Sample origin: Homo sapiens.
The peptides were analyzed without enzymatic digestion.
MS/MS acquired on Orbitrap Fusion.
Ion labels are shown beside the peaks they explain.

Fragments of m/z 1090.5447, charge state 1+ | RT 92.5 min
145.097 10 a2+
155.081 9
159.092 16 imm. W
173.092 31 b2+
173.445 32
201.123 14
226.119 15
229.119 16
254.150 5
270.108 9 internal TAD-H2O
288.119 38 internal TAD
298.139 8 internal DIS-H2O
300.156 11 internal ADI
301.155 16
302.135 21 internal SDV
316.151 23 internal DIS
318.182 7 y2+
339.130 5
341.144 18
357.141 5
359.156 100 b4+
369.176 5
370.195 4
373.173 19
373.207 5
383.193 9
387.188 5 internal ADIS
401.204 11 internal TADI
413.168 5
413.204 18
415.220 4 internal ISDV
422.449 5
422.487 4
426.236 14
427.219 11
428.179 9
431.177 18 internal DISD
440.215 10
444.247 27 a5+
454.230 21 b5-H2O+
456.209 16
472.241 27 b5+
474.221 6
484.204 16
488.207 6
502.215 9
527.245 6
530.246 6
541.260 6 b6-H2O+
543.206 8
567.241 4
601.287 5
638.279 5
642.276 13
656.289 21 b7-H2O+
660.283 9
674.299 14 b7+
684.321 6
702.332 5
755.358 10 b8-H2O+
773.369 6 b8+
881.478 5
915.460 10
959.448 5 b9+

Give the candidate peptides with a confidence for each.
ATADISDVWL
How sure: 99%
Runners-up: none

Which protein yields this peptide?
RNA polymerase-associated protein CTR9 homolog (CTR9, Q6PD62), residues 676 to 685.